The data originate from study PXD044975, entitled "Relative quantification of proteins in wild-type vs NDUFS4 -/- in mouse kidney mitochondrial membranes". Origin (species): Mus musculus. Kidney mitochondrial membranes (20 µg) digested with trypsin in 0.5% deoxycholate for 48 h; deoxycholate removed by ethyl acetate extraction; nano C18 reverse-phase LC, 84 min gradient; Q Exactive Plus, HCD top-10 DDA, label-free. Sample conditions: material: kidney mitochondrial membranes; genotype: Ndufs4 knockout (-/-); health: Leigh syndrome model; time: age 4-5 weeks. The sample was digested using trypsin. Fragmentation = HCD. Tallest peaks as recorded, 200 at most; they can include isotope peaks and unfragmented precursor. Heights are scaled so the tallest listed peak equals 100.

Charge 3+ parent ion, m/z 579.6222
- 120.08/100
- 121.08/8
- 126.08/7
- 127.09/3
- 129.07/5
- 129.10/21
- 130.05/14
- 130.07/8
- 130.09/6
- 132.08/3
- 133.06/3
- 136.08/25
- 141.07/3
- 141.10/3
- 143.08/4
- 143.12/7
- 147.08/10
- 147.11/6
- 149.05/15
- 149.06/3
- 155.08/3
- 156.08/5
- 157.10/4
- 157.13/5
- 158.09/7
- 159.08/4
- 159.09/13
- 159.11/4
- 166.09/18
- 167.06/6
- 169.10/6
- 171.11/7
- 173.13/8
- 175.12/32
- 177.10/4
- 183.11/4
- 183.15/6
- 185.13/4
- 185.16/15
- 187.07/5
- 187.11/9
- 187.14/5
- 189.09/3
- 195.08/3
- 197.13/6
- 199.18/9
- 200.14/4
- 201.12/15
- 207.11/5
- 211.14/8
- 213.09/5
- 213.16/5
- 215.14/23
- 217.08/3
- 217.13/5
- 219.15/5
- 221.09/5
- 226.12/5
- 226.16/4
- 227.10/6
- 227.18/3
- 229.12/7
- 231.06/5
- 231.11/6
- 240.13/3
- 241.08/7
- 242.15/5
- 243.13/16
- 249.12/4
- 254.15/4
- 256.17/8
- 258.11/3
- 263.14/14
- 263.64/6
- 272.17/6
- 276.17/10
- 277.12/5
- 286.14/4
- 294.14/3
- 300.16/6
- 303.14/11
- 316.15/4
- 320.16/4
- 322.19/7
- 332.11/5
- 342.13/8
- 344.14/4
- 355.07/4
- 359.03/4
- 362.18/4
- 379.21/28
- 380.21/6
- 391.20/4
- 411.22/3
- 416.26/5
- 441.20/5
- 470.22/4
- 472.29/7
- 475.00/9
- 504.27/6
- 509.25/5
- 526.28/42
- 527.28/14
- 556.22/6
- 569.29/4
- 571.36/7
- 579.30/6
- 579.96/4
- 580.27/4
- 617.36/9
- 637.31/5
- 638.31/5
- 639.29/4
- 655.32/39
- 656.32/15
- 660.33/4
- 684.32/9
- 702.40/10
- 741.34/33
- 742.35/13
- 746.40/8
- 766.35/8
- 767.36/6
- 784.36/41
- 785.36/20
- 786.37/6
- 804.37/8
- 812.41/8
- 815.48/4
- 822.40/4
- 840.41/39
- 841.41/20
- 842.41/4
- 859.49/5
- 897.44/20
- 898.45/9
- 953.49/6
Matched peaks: imm. F (120.08); y4 (526.28); y6 (784.36); b8 (840.41); y5 (655.32); b7 (741.34); y1 (175.12); y3 (379.21); LE-28 internal (215.14); GV-28 internal (129.10); b8 iso1 (841.41); y7 (897.44); y6 iso1 (785.36); LE internal (243.13); VL-28 internal (185.16); a6 (656.32); y4 iso1 (527.28); b7 iso1 (742.35); b6 (684.32); y7 iso1 (898.45); a8 (812.41); y6-18 (766.35); PED internal (342.13); imm. F iso1 (121.08); y1-17 (158.09); y2 (322.19); y3 iso1 (380.21); y6 iso2 (786.37); b4-17(2+) (227.10); b9 (953.49); y6-18 iso1 (767.36); b3-18(2+) (169.10); PEDVD internal (556.22); PEDV internal (441.20); VL internal (213.16); y4-17 (509.25); EF internal (277.12); y5-18 (637.31); b4 (470.22); b8-18 (822.40); b2 (226.16); b5 (569.29); y3-17 (362.18); b8 iso2 (842.41); EF-28 internal (249.12); GV internal (157.10)
What it could be: {"KPEDVDGVLEEFGFR": "99%"}
Precursor error: +1.8 ppm; Matched intensity: 55%; Backbone bonds with an ion: 12 of 14; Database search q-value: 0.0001; Protein: Peroxisomal bifunctional enzyme (Ehhadh, Q9DBM2); Location: 496-510; Taxon: Mus musculus; Order not shown by the fragments: K1-P2, E3-D4